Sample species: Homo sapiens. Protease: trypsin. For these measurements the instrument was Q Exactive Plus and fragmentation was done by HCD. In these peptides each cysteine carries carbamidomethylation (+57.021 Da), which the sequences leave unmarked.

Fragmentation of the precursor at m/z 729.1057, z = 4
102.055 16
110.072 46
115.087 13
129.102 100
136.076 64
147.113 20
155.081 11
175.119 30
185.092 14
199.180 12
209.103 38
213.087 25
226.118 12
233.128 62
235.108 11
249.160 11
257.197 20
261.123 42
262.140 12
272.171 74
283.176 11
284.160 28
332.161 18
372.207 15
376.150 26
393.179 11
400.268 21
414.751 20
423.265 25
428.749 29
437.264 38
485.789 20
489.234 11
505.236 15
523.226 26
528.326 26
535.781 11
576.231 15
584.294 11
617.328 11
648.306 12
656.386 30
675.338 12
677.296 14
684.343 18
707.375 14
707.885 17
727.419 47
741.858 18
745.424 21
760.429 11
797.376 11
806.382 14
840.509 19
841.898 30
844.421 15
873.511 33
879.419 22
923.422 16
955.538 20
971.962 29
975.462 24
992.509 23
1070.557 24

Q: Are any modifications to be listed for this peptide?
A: Yes. Modification entry: phosphorylation on S14.

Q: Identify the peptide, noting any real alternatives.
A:
1. KKKPDYLPYAEDES(+79.97)VDDLAQQKPR (99%)

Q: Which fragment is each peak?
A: y(1) 175.119, y(2) 272.171, y(3) 400.268, y(4) 528.326, y(5) 656.386, y(6) 727.419, y(7) 840.509, y(8) 955.538, y(9) 1070.557, y(9)(2+) 535.781, y(12)(3+) 489.234, b(2) 257.197, b(2)(2+) 129.102, b(6) 760.429, b(7) 873.511, b(7)(2+) 437.264, b(8)(2+) 485.789, y(12)-H3PO4(2+) 684.343, y(13)-H3PO4(2+) 741.858, y(14)-H3PO4(2+) 806.382, y(15)-H3PO4(2+) 841.898, y(17)-H3PO4(2+) 971.962, b(6)-NH3(2+) 372.207, b(7)-NH3(2+) 428.749, internal-PD-CO 185.092, internal-PD 213.087, internal-PY-CO 233.128, internal-YA 235.108, internal-PY 261.123, internal-PYA 332.161, internal-PDY 376.150, internal-PYAED 576.231, imm(E) 102.055, imm(Y) 136.076

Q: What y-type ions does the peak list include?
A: y1, y2, y3, y4, y5, y6, y7, y8, y9 and y12.